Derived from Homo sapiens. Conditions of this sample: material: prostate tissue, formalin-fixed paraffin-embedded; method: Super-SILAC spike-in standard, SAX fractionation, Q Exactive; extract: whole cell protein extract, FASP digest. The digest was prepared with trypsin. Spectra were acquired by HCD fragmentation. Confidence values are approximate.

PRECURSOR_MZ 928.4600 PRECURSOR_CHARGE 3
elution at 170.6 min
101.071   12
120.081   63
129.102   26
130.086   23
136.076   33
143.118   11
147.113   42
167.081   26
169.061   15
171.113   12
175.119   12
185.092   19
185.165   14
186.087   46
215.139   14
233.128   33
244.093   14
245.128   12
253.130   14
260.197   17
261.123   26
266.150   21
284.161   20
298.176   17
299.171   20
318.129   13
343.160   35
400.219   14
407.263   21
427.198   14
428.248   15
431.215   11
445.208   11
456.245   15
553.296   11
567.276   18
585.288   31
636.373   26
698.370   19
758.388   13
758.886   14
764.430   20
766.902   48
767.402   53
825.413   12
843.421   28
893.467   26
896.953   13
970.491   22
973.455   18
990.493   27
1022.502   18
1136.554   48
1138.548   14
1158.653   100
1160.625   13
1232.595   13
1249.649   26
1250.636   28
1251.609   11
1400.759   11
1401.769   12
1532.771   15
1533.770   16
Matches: {"GQLTTDQVFPYPSVLNEEQTQFLK with an M+1 precursor": "90%"}
Calculated monoisotopic mass: 2781.3861 Da; Matched intensity: 74%; Bond coverage: 15 of 23; From protein: Very long-chain specific acyl-CoA dehydrogenase, mitochondrial (ACADVL, P49748); Protein positions: 80-103; Observed mass: 2782.358 Da (M+1 peak)
Marked peaks: imm. Q = 101.071, imm. F = 120.081, y1-H2O+ = 129.102, y1-NH3+ = 130.086, imm. Y = 136.076, y1+ = 147.113, PS-H2O internal = 167.081, b2-NH3+ = 169.061, PS internal = 185.092, b2+ = 186.087, LT internal = 215.139, PY-CO internal = 233.128, DQ internal = 244.093, FP internal = 245.128, y2+ = 260.197, PY internal = 261.123, PSV-H2O internal = 266.150, PSV internal = 284.161, b3+ = 299.171, TTD internal = 318.129, DQV internal = 343.160, b4+ = 400.219, y3+ = 407.263, LTTD internal = 431.215, PYPS internal = 445.208, VLNE internal = 456.245, y5+ = 636.373, y13-NH3++ = 758.388, y13-NH3++ iso1 = 758.886, y6+ = 764.430, y13++ = 766.902, y13++ iso1 = 767.402, b8-H2O+ = 825.413, b8+ = 843.421, y7+ = 893.467, y15++ = 896.953, y16++ = 970.491, b9-NH3+ = 973.455, b9+ = 990.493, y8+ = 1022.502, y9+ = 1136.554, b11-H2O+ = 1232.595, y10+ = 1249.649, y13+ = 1532.771, b14+ = 1533.770